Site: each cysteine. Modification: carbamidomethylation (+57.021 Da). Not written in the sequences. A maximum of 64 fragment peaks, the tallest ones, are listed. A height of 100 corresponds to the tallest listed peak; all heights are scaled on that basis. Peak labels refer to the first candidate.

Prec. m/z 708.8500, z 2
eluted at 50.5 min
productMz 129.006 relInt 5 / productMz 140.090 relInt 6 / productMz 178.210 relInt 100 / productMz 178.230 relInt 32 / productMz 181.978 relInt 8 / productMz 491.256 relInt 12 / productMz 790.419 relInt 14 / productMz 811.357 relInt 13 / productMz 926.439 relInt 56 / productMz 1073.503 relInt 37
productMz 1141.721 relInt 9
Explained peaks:
* 926.439 = y7
* 1073.503 = y8 +F
* 491.256 = b3 +TK(gg)F
* 811.357 = y6-H2O
Possible peptides: {"TK(gg)FPAEQYYR": "60%", "anything else": "40%"}

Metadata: Derived from Homo sapiens. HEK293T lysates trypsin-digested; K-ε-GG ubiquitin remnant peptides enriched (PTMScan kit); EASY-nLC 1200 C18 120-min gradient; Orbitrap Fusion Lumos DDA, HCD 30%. Digest: trypsin. Recorded with HCD fragmentation (instrument: Orbitrap Fusion Lumos).